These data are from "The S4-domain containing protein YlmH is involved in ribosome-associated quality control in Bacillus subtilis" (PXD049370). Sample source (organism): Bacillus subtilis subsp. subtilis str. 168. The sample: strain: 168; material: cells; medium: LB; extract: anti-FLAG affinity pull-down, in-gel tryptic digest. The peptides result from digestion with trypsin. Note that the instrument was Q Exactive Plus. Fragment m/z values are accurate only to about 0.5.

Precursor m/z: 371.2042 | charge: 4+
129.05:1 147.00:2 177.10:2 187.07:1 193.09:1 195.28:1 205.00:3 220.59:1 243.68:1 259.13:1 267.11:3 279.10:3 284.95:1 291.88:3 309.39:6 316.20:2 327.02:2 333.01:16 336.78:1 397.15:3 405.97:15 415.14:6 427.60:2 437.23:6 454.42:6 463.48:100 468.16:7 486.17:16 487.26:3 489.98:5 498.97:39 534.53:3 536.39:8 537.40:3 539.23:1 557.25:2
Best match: LATEAADDILHGKK
Certainty: 0.90
Modifications: none; Formula: C64H108N18O22; Precursor mass error: -0.6 ppm; Matched intensity: 74%; Backbone bonds with an ion: 4 of 13; Source protein: Ribose import binding protein RbsB (rbsB, P36949); Precursor neutral mass: 1480.788 Da; Residues whose order the peaks leave open: L1-E4, D8-K14
Fragment assignments: 333.01 is y9³⁺ | 405.97 is y7²⁺ | 415.14 is b4 | 463.48 is y8²⁺ | 468.16 is b5-H2O | 486.17 is b5 | 487.26 is b5 isotope | 498.97 is y9²⁺ | 534.53 is y10²⁺